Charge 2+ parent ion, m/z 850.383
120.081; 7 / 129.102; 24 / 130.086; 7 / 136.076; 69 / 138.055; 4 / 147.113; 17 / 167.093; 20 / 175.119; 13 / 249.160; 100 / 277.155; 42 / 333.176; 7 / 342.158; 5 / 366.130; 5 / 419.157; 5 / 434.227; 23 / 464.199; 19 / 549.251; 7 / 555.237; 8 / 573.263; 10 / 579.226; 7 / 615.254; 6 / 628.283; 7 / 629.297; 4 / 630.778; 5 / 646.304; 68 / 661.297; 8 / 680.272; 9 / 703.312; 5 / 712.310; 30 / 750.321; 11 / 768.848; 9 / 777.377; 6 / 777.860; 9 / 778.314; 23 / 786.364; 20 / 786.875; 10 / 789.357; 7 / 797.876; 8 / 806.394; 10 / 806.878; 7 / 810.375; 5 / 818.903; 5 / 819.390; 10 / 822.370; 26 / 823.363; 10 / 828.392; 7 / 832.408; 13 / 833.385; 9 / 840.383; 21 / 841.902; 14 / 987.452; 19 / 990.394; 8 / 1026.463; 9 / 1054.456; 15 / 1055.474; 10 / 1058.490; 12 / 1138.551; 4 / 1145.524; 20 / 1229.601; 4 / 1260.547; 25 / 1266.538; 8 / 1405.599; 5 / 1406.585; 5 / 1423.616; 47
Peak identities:
| m/z | ion |
|---|---|
| 147.11 | y1 +K |
| 333.18 | y3 +GE |
| 434.23 | y4 +T |
| 549.25 | y5 +D |
| 646.30 | y6 +P |
| 840.38 | y7 +H[+57.0215] |
| 987.45 | y8 +F |
| 1058.49 | y9 +A |
| 1145.52 | y10 +S |
| 573.26 | y10^2+ |
| 1260.55 | y11 +D |
| 630.78 | y11^2+ |
| 1423.62 | y12 +Y |
| 712.31 | y12^2+ |
| 768.85 | y13^2+ +I |
| 277.16 | b2 +YI |
| 1054.46 | b8 |
| 1266.54 | b10 +PD |
| 129.10 | y1-H2O |
| 130.09 | y1-NH3 |
| 822.37 | y7-H2O |
| 823.36 | y7-NH3 |
| 1405.60 | y12-H2O |
| 249.16 | a2 |
| 1026.46 | a8 |
| 342.16 | int(FH[+57.0215]) |
| 366.13 | int(YDS) |
| 120.08 | immonium F |
| 136.08 | immonium Y |
Plausible peptides:
  YIYDSAFH[+57.0215]PDTGEK (highly likely)
Molecular formula: C77H106N18O26; Theoretical neutral mass: 1698.7526 Da; Explained intensity: 67%; From protein: Sideroflexin-1 (SFXN1, Q9H9B4); Protein positions: 73-86; Organism: Homo sapiens; Measured neutral mass: 1698.751 Da; Order not fixed by the main ion series: G12-E13

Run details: The material is from Homo sapiens. Experimental condition: material: cells; extract: anti-Flag immunoprecipitation. Protease used: trypsin. The peptide ions were fragmented by HCD; the mass spectrometer was Q Exactive HF.